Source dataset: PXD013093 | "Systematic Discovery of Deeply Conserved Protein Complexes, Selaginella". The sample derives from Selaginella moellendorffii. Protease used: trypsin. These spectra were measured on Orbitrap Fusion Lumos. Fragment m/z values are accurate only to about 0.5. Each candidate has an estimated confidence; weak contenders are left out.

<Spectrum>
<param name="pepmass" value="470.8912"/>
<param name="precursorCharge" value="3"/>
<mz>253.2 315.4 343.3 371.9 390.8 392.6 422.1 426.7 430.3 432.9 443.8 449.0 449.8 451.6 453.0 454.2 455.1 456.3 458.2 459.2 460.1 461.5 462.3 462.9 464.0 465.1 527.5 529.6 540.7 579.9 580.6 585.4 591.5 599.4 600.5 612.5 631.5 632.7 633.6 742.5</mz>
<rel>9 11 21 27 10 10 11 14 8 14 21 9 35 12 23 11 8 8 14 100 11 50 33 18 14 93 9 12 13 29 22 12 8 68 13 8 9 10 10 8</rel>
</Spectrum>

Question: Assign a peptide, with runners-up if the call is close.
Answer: {"DHTAHAM(ox)WIGQK": "95%"}

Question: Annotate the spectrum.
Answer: 631.5 = y5, 529.6 = y9++, 579.9 = y10++ +T, 253.2 = b2 +DH, 390.8 = b7++, 465.1 = p-H2O+++

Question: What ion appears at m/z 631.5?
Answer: Ion: y5. m/z: 631.5. Corresponds to the last 5 residues (WIGQK), charge 1+.

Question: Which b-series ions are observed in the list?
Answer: b2 and b7.

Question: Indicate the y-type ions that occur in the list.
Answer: y5, y9 and y10.

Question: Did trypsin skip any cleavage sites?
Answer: Count: 0.